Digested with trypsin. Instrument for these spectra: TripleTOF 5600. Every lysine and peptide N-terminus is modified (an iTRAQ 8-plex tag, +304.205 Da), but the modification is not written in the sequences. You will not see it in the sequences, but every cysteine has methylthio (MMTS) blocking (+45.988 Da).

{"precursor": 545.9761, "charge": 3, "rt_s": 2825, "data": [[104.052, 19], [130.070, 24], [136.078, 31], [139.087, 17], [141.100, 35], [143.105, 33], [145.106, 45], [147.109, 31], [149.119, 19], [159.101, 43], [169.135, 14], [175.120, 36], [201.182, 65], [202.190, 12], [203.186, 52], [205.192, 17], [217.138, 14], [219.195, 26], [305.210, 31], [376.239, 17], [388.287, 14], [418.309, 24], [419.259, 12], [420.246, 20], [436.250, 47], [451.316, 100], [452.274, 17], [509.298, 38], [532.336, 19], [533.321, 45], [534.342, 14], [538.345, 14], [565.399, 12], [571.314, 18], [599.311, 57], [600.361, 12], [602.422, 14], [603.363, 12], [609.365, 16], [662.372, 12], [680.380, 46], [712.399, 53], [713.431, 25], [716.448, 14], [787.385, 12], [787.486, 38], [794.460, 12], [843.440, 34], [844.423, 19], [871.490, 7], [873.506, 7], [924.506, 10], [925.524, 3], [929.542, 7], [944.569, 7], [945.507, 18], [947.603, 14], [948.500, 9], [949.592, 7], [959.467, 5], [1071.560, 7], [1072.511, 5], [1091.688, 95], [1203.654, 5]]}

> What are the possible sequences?
MYLMLDNK [99%]

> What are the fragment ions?
451.316: y1 | 599.311: b2 | 712.399: b3 | 436.250: b1 | 680.380: y3 | 843.440: b4 | 136.078: immonium Y | 305.210: whole tag | 104.052: immonium M | 571.314: a2 | 662.372: y3-H2O | 924.506: y5 | 1071.560: b6

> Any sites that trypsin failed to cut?
Count: 0.

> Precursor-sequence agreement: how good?
Against the calculated m/z of 545.9735, the error is +4.8 ppm.

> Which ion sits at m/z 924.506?
m/z 924.506 is assigned as y5, that is, the last 5 residues (MLDNK), charge 1+.

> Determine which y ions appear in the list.
y1, y3 and y5.